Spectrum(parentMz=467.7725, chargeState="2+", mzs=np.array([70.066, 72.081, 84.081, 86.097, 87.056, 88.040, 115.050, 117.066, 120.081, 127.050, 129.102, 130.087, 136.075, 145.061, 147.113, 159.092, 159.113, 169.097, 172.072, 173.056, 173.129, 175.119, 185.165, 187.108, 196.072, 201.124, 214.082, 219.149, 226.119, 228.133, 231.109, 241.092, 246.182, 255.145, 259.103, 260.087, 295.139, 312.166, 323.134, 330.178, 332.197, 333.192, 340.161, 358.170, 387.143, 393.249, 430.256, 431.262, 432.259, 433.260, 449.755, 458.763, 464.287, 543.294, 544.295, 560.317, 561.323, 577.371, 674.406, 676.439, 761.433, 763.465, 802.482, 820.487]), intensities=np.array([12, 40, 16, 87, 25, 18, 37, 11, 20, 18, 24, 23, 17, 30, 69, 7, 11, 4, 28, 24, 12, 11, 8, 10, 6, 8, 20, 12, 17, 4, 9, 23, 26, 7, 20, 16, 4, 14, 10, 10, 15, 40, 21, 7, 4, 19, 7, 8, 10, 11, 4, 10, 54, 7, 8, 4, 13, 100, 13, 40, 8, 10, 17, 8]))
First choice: GGGSVIAFVK
Certainty: 0.99
Alternative assignments: none
Precursor error: +2.2 ppm | Matched intensity: 71% | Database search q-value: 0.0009
Ion assignments:
147.113 → y1 +K
246.182 → y2 +V
393.249 → y3 +F
464.287 → y4 +A
577.371 → y5 +I
676.439 → y6 +V
763.465 → y7 +S
820.487 → y8 +G
115.050 → b2 +GG
172.072 → b3 +G
259.103 → b4 +S
358.170 → b5 +V
129.102 → y1-18
130.087 → y1-17
802.482 → y8-18
430.256 → y9-18^2
241.092 → b4-18
340.161 → b5-18
87.056 → a2
231.109 → a4
330.178 → a5
458.763 → precursor-18^2
117.066 → GS-28 internal
127.050 → GS-18 internal
145.061 → GS internal
159.113 → SV-28 internal
169.097 → SV-18 internal
187.108 → SV internal
332.197 → IAF internal
431.262 → VIAF internal
72.081 → immonium V
84.081 → immonium K-17
86.097 → immonium L/I
120.081 → immonium F

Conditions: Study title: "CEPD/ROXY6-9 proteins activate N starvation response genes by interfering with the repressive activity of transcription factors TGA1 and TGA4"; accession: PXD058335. Sampled organism(s): Arabidopsis thaliana. Recorded for this sample: strain: Col-0; material: root; treatment: biotin 150 µM, 1 h; extract: streptavidin pull-down of biotinylated proteins. Protein cleavage by trypsin. Tandem mass spectra were obtained on Q Exactive HF. Fragment peaks have been charge-reduced to 1+ wherever their charge could be determined.